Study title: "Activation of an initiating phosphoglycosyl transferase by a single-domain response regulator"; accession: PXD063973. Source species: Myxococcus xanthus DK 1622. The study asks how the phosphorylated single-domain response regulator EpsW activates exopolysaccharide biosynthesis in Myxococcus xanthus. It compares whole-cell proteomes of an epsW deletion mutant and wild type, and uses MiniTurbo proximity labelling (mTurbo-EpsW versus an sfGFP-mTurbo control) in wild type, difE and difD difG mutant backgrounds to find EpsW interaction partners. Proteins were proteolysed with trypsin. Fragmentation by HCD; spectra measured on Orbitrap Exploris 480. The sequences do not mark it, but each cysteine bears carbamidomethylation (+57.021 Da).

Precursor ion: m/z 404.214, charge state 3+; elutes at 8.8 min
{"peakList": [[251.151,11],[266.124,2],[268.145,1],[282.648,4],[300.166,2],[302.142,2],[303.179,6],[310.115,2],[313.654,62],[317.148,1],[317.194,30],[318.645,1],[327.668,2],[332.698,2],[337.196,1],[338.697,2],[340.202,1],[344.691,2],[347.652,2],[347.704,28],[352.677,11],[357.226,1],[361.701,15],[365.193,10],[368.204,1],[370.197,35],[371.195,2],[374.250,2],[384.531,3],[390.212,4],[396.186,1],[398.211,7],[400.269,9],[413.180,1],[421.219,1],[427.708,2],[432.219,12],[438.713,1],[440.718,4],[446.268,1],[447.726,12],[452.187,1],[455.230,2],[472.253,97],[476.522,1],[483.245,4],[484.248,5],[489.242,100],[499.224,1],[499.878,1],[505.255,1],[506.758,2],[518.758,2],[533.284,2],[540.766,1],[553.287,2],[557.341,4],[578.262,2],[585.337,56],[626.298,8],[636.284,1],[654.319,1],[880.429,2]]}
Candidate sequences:
* SRLDLHGDAAR [0.99]
Molecular formula: C49H83N19O17 | Explained intensity: 79% | Protein match: Desaturase (MXAN_2696, Q1D8W0) | Protein positions: 127-137 | Measured neutral mass: 1209.620 Da | Residues the ladder does not order: S1-R2
What each peak is: y3 +AAR at 317.194, y4 +D at 432.219, y5 +G at 489.242, y6 +H at 626.298, y6(2+) at 313.654, y7(2+) +L at 370.197, y8(2+) +D at 427.708, y9(2+) +L at 484.248, b3 +SRL at 357.226, b4 +D at 472.253, b5 +L at 585.337, b6(2+) +H at 361.701, b7(2+) +G at 390.212, b8(2+) +D at 447.726, b9(2+) +A at 483.245, b10(2+) +A at 518.758, y3-NH3 at 300.166, b3-NH3 at 340.202, b4-NH3 at 455.230, a5 at 557.341, precursor-H2O(3+) at 398.211, internal LH at 251.151, internal HGD at 310.115